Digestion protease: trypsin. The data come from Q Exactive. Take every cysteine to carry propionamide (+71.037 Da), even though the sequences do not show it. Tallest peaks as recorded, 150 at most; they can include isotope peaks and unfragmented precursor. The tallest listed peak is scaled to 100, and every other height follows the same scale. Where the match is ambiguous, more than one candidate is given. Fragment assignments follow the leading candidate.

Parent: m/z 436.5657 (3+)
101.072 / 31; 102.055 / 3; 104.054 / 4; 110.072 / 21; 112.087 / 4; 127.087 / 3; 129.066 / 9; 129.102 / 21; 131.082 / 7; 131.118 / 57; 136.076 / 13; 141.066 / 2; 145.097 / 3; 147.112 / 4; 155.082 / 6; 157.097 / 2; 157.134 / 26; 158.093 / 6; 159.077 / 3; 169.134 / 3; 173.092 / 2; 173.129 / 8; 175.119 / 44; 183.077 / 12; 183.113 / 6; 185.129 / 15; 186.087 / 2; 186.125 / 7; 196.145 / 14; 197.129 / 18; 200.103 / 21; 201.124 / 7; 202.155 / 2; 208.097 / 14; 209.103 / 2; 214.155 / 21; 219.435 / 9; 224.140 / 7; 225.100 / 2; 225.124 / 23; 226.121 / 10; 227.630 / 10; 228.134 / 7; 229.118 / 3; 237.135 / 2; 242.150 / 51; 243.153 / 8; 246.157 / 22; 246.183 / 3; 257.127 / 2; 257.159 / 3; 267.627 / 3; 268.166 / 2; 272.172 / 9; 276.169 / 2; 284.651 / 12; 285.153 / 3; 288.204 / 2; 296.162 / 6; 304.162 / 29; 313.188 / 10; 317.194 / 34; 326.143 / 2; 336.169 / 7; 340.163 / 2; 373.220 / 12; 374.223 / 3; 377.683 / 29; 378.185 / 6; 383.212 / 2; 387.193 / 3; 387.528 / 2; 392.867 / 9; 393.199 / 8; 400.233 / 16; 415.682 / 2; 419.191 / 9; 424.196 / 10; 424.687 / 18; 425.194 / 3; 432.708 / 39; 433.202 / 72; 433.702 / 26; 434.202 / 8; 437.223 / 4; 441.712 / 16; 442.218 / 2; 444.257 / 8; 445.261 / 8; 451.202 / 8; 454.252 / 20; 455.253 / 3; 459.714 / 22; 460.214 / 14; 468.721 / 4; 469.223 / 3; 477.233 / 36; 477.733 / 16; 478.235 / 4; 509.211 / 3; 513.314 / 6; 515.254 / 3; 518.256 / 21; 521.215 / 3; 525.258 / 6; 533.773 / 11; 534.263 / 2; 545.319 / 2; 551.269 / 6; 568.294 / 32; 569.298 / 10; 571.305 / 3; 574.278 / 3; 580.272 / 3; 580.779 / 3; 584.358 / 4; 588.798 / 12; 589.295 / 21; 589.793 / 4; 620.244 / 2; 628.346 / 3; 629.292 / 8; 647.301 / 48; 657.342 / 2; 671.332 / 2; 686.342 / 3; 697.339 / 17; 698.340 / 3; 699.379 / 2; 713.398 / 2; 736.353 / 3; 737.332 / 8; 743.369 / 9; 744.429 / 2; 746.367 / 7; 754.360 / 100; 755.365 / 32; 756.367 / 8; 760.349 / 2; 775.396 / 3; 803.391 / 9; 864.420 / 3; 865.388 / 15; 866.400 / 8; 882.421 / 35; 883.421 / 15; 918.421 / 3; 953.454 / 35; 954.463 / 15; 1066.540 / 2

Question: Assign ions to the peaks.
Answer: 101.072 imm(Q), 102.055 imm(E), 110.072 imm(H), 112.087 imm(R-NH3), 157.134 LA-CO internal, 158.093 y(1)-NH3, 175.119 y(1), 185.129 LA internal, 186.087 QG internal, 200.103 AQ internal, 209.103 HA internal, 214.155 a(2), 224.140 b(2)-H2O, 225.124 b(2)-NH3, 227.630 y(4)^2+, 242.150 b(2), 243.153 b(2) isotope, 246.157 y(2), 257.127 AQG internal, 284.651 y(5)^2+, 285.153 y(5)^2+ isotope, 313.188 QLA internal, 317.194 y(3), 377.683 y(7)^2+, 378.185 y(7)^2+ isotope, 432.708 y(8)-H2O^2+, 433.202 y(8)-NH3^2+, 433.702 y(8)-NH3^2+ isotope, 434.202 y(8)-NH3^2+ 2nd isotope, 441.712 y(8)^2+, 442.218 y(8)^2+ isotope, 454.252 y(4), 455.253 y(4) isotope, 468.721 y(9)-NH3^2+, 469.223 y(9)-NH3^2+ isotope, 477.233 y(9)^2+, 477.733 y(9)^2+ isotope, 478.235 y(9)^2+ 2nd isotope, 525.258 y(10)-NH3^2+, 533.773 y(10)^2+, 551.269 y(5)-NH3, 568.294 y(5), 569.298 y(5) isotope, 588.798 y(11)-H2O^2+, 589.295 y(11)-NH3^2+, 589.793 y(11)-NH3^2+ isotope, 697.339 y(6), 698.340 y(6) isotope, 736.353 y(7)-H2O, 737.332 y(7)-NH3, 754.360 y(7), 755.365 y(7) isotope, 756.367 y(7) 2nd isotope, 865.388 y(8)-NH3, 882.421 y(8), 883.421 y(8) isotope, 953.454 y(9), 954.463 y(9) isotope, 1066.540 y(10)

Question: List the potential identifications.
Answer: IQLAQGENHAAR
ID confidence: 99%

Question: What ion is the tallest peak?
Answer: m/z 754.360 is identified as y(7), representing the last 7 residues (GENHAAR), charge 1+.

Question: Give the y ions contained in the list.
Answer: y1, y2, y3, y4, y5, y6, y7, y8, y9 and y10.